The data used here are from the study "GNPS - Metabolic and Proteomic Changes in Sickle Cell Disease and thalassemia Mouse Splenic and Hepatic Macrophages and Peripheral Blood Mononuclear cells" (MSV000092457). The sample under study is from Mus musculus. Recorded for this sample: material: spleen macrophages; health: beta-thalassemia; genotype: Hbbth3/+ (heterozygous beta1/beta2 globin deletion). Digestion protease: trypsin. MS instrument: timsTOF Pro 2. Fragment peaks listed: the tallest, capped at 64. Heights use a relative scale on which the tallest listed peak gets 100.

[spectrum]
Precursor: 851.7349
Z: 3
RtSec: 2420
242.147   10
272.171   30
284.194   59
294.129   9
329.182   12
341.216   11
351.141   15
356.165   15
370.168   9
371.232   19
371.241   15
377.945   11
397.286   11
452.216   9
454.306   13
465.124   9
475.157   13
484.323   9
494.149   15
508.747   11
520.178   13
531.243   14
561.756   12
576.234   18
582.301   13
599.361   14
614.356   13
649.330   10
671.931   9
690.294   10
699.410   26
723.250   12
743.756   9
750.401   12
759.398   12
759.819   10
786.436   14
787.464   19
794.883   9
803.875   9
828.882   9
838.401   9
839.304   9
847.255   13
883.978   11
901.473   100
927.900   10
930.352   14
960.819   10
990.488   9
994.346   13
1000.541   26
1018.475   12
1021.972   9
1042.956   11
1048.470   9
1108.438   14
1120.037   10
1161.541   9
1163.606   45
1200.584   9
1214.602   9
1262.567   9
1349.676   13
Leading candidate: ALVIGGEAC(+57.02)M(+15.99)WGEYVDSTNLVPR (99%)
Modifications: carbamidomethylation on C9 and oxidation on M10; Share of listed intensity explained: 43%; Backbone bonds with an ion: 13 of 22; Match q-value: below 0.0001; Protein's organism: Mus musculus; Observed mass: 2552.183 Da
Annotation: 272.17: y2, 284.19: b3, 329.18: int(TNL), 371.24: y3, 397.29: b4, 454.31: b5, 484.32: y4, 494.15: int(C(+57.02)M(+15.99)W), 582.30: y10++, 699.41: y6, 786.44: y7, 901.47: y8, 1000.54: y9, 1018.48: b10, 1163.61: y10, 1349.68: y12